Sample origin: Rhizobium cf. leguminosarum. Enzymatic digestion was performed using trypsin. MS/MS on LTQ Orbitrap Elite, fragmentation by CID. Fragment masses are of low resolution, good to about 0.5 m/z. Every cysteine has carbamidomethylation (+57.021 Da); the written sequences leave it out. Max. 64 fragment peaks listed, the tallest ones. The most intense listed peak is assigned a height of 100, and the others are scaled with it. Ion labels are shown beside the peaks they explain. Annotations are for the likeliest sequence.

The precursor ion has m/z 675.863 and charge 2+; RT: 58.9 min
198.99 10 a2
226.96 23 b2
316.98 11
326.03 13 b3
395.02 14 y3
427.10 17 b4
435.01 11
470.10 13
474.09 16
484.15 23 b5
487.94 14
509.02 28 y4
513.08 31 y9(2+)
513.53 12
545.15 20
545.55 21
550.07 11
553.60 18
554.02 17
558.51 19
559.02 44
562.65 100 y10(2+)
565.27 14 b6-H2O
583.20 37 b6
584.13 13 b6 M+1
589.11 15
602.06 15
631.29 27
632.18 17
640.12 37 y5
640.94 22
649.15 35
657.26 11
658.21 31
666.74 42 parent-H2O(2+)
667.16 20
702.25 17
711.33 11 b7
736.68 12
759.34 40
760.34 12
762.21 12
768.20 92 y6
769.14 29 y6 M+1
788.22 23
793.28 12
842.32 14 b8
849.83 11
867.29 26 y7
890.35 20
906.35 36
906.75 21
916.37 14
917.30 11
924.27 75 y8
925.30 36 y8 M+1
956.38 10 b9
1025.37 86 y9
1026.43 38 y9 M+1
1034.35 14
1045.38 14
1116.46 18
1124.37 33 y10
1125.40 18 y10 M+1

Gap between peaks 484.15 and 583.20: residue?
That is a gap of 99.05, so it matches valine (V) (residue mass 99.07).

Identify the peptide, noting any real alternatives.
LLVTGVQMNYGR
Estimated confidence: near certain

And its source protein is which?
Peptide ABC transporter substrate-binding protein (A4A59_30785, A0A154IB20, Rhizobium leguminosarum), residues 440 to 451 (shared; other genes: 21).

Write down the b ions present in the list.
b2, b3, b4, b5, b6, b7, b8 and b9.

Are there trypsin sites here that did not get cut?
Zero missed sites.